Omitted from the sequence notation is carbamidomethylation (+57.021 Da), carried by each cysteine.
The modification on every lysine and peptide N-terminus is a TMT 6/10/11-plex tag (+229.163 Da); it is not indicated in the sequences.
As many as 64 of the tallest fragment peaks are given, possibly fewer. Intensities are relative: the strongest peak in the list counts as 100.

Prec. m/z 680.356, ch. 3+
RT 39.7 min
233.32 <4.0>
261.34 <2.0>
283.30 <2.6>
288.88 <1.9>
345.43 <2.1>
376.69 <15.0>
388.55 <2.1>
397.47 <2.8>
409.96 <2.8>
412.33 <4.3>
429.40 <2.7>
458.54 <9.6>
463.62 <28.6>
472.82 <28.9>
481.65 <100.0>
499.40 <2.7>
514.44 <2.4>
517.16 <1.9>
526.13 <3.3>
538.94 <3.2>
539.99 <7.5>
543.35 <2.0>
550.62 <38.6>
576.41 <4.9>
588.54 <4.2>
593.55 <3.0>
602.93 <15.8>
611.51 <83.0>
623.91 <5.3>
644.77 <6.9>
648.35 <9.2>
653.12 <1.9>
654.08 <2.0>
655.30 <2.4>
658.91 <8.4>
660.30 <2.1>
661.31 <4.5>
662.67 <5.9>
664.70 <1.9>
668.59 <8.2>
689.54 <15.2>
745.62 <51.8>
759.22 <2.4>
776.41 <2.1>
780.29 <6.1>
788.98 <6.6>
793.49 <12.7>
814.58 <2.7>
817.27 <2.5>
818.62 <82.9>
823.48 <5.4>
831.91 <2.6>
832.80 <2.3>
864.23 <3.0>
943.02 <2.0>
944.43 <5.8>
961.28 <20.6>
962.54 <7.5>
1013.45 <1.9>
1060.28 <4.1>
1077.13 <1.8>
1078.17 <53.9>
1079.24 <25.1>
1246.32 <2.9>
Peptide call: M[Oxidation]QALEPYPANESSK, 0.99
Modifications: oxidation on M1 | Elemental formula: C83[13C]8H145N19[15N]2O29S | Calculated mass: 2038.0447 Da | Share of listed intensity explained: 61% | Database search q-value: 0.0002 | Species: Homo sapiens | Measured neutral mass: 2038.046 Da
Annotation:
- 376.69: y(1) +K
- 463.62: y(2) +S
- 550.62: y(3) +S
- 793.49: y(5) +NE
- 397.47: y(5)++
- 481.65: y(7)++ +PA
- 611.51: y(9)++ +PY
- 576.41: b(3) +M[Oxidation]QA
- 689.54: b(4) +L
- 818.62: b(5) +E
- 458.54: b(6)++ +P
- 539.99: b(7)++ +Y
- 588.54: b(8)++ +P
- 623.91: b(9)++ +A
- 745.62: b(11)++ +NE
- 788.98: b(12)++ +S

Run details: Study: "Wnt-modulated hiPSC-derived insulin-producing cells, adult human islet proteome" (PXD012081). Sampled organism(s): Homo sapiens. Sample details: run type: fraction series; material: hiPSC-derived pancreatic endocrine cells and adult pancreatic islets (mixed in TMT pool); extract: basic pH reversed-phase peptide fraction. The protease used was trypsin. MS/MS on Orbitrap Fusion, fragmentation by CID. Fragment tolerance: 0.5 m/z.